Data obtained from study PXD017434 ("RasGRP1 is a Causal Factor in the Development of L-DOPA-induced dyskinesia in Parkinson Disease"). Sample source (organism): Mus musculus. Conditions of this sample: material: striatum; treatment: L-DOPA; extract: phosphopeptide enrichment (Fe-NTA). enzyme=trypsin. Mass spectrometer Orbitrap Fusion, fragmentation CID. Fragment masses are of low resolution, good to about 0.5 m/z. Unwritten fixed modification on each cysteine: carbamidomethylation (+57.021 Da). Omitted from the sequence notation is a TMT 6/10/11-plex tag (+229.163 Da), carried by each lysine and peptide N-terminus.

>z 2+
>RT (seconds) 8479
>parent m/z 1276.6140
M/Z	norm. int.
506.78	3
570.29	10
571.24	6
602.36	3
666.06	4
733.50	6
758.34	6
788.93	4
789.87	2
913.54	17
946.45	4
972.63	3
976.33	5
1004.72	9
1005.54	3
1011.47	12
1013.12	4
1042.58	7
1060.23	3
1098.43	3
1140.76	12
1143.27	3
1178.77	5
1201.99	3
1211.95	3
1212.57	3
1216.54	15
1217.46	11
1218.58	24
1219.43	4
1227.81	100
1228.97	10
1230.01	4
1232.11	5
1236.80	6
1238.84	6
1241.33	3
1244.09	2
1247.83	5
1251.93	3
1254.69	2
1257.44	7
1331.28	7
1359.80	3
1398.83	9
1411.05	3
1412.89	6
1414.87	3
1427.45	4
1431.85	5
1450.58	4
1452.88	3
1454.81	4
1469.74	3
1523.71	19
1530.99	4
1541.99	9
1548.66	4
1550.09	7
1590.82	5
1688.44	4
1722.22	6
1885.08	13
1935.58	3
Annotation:
1004.72: y7
1216.54: y9
1412.89: y11
1541.99: y12
1885.08: y15
1011.47: b7
1140.76: b8
1548.66: b12
570.29: b4-H3PO4
913.54: b7-H3PO4
1042.58: b8-H3PO4
1238.84: b10-H3PO4
1530.99: b12-H2O
1227.81: precursor-H3PO4^2+
1005.54: y7 iso1
1217.46: y9 iso1
ID: ASLS[Phospho]PMDEPVPDSESPVEK, 90%
Modifications: phosphorylation on S4
Molecular formula: C101[13C]8H177N22[15N]2O41PS
Calculated monoisotopic mass: 2551.2170 Da
Precursor error: -1.4 ppm
Source protein: Microtubule-associated protein 1B (Map1b, P14873)
Observed mass: 2551.213 Da
Stretches of unproven order: A1-S4, P5-D7, P9-V10, P11-D12, S13-K19